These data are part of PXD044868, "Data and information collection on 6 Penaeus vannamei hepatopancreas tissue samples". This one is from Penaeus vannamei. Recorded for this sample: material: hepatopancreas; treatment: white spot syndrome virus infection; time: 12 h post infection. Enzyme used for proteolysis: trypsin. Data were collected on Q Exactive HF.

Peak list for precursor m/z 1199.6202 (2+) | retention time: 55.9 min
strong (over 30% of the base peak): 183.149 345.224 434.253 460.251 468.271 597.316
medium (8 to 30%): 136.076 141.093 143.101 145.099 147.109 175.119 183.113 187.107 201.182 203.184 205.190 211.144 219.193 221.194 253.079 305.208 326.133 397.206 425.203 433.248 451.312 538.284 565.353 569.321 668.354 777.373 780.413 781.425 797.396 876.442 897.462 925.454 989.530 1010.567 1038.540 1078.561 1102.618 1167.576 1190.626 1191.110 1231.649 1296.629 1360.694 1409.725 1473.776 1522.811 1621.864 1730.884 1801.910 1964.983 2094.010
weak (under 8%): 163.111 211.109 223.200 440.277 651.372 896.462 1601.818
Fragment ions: 345.224: y3+ | 434.253: b1+ | 460.251: y4+ | 597.316: b2+ | 777.373: y7+ | 668.354: b3+ | 797.396: b4+ | 175.119: y1+ | 925.454: b5+ | 1360.694: y12+ | 876.442: y8+ | 1191.110: prec-NH3++ | 1296.629: b8+ | 136.076: imm Y | 569.321: a2+ | 989.530: y9+ | 1964.983: y17+ | 1038.540: b6+ | 1102.618: y10+ | 1167.576: b7+ | 2094.010: b16-NH3+ | 1231.649: y11+ | 1409.725: b9+ | 1473.776: y13+ | 1190.626: prec-H2O++ | 1730.884: y15+ | 897.462: a5+ | 1621.864: b11+ | 1522.811: b10+ | 1801.910: y16+ | 1601.818: y14+
Best match: (+304.21)-EYAEQLEELLVTTDDGLR (prob. 99%)
Modified residues: an iTRAQ 8-plex tag on the N-terminus
Calculated monoisotopic mass: 2397.2218 Da
Mass error: +1.7 ppm
Intensity explained: 56%
Protein: Phosphorylase b kinase regulatory subunit (C7M84_013527, A0A3R7QP64)
Neutral mass: 2397.226 Da